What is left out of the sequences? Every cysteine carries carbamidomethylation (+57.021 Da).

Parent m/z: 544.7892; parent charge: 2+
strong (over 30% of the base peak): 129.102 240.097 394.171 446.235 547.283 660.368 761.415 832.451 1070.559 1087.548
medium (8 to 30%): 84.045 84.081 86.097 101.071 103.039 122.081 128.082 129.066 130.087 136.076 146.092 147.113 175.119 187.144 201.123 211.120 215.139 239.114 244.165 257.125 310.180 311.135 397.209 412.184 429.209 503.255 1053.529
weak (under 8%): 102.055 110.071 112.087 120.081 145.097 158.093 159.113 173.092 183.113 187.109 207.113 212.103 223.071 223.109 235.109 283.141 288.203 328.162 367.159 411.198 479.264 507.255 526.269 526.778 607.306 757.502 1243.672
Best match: QQATLTPSSR
P(correct): 99%
Modified residues: none; Molecular formula: C44H77N15O17; Calculated monoisotopic mass: 1087.5622 Da; Error: +1.5 ppm; Explained intensity: 49%; Bonds covered: 6 of 9; Protein: RNA-binding protein PIN4 (PIN4, P34217); Neutral mass: 1087.564 Da
Ion assignments:
mz,ion
446.24,y4
547.28,y5
832.45,y8
240.10,b2-NH3
761.42,y7
660.37,y6
239.11,b2-H2O
86.10,L/I immonium
175.12,y1
311.14,b3-NH3
412.18,b4-NH3
429.21,b4
215.14,internal-TL
257.13,b2
187.14,internal-TL-CO
101.07,a1
84.05,Q-NH3 immonium
173.09,internal-AT
145.10,internal-AT-CO
158.09,y1-NH3
328.16,b3
411.20,b4-H2O
112.09,R-NH3 immonium

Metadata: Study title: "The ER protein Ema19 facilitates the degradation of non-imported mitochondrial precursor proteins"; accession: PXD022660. Organisms in this study: Chlamydomonas reinhardtii and Saccharomyces cerevisiae. Protein cleavage by trypsin. The mass spectrometer used for acquisition was Q Exactive HF. The software merged each recognised isotope cluster into one peak at charge 1.